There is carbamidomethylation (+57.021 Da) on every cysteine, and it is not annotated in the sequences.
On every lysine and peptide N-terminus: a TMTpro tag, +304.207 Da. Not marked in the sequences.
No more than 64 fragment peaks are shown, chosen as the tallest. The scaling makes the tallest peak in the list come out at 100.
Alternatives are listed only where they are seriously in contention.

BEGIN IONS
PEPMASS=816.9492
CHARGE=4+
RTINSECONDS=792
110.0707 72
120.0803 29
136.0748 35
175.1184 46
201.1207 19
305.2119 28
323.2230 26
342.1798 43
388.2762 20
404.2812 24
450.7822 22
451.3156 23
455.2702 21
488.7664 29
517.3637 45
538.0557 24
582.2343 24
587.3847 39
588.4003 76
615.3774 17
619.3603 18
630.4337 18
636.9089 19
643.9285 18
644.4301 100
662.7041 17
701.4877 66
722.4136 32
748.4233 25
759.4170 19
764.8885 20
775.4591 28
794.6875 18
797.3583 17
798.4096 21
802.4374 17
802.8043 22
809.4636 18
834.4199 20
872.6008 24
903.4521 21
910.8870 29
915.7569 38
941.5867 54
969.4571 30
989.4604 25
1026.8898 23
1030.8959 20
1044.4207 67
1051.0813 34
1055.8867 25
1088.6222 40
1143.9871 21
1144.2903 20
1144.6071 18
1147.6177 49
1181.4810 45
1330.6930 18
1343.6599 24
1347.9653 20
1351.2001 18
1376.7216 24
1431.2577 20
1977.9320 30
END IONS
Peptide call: VLALPGKPPFLTQLHSCFQTMDR, fairly confident, 90%
Chemical formula: C136[13C]14H240N34[15N]4O38S2; Calculated mass: 3263.7808 Da; Mass error: -4.0 ppm; Matched intensity: 44%; Cleavages seen: 9 of 22; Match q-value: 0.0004; Source protein: Protein kinase C beta type (PRKCB, P05771); Location: 393-415; Organism: Homo sapiens; Precursor neutral mass: 3263.768 Da; Residues whose order the peaks leave open: P5-K7, P8-L14, S16-C17, F18-D22
Interpreted peaks: [(175.1184, "y1"), (797.3583, "y6"), (1044.4207, "y8"), (1181.4810, "y9"), (1977.9320, "y16"), (989.4604, "y16^2+"), (1431.2577, "y22^2+"), (404.2812, "b1"), (517.3637, "b2"), (588.4003, "b3"), (701.4877, "b4"), (644.4301, "b7^2+"), (1030.8959, "b22^3+"), (582.2343, "y9-H2O^2+"), (1330.6930, "y20-NH3^2+"), (342.1798, "int. PPF"), (587.3847, "int. PGK"), (110.0707, "Imm-H"), (120.0803, "Imm-F"), (305.2119, "tag ion")]

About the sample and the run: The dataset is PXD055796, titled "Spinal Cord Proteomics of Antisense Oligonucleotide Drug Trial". Organism of origin: Homo sapiens. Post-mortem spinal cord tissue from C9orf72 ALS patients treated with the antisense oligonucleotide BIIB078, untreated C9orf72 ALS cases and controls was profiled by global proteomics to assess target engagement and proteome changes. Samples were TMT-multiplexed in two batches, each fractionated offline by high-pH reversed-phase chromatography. Sample details: run type: fraction series; material: spinal cord tissue; extract: high-pH reversed-phase peptide fraction; fraction: 62. Proteins were proteolysed with trypsin. MS/MS on Orbitrap Astral, fragmentation by HCD.